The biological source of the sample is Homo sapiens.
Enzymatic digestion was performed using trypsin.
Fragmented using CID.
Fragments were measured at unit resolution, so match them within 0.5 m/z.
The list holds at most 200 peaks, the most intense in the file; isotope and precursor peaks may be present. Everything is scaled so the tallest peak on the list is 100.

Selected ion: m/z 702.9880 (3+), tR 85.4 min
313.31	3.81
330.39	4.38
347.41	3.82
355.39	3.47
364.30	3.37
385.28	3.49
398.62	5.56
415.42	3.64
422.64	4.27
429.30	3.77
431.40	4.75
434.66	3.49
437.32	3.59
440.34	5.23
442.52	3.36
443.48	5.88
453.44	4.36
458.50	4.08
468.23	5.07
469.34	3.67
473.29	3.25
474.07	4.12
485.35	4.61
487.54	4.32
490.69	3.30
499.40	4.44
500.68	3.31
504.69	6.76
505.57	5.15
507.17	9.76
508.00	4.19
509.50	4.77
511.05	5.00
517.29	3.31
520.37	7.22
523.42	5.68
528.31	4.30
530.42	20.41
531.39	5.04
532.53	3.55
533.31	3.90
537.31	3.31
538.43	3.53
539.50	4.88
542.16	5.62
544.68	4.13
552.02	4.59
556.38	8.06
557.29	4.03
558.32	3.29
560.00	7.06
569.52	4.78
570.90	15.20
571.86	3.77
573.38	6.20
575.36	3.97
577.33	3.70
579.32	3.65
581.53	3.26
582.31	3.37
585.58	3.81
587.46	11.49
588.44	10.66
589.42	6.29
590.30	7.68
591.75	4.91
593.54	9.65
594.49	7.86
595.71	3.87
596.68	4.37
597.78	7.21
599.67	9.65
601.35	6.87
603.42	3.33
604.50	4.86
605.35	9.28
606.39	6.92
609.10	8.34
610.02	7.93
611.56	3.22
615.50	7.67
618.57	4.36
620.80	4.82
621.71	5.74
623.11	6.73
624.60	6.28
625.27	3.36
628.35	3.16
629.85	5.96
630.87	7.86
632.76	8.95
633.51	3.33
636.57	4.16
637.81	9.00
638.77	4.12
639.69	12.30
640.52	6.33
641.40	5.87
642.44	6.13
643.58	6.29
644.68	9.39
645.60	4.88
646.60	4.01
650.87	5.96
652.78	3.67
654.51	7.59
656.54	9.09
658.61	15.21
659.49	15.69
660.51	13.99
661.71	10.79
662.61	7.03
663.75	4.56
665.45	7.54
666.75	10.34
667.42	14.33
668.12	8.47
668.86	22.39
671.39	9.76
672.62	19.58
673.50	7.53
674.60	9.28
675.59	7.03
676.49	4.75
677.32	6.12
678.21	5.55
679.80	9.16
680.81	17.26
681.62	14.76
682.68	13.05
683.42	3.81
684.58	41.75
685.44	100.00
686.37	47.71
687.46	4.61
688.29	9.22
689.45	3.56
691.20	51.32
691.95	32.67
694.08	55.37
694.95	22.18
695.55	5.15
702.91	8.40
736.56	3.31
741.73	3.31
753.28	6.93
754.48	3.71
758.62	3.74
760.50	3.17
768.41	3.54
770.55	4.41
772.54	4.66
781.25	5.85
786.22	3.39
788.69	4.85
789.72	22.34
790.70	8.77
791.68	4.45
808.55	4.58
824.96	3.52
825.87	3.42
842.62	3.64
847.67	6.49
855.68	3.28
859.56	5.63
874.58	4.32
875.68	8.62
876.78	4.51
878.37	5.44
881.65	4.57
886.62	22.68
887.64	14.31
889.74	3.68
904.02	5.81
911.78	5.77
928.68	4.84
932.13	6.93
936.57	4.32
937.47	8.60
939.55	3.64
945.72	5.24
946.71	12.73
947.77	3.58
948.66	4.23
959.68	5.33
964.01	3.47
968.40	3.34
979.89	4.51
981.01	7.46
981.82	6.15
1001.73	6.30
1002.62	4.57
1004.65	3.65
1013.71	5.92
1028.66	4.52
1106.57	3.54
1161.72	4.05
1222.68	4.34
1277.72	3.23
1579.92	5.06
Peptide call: (fo)-C(cam)REILSVDC(cam)STNNPSQAK (confidence 30%); alternatively other (confidence 70%)
Observed mass: 2105.942 Da
Peak annotations:
  530.42 y5
  531.39 y5 iso1
  587.46 b4
  644.68 y6
  645.60 y6 iso1
  758.62 y7
  789.72 b13 2+
  859.56 y8
  886.62 b7
  887.64 b7 iso1
  946.71 y9
  947.77 y9 iso1
  1106.57 y10
  1161.72 b9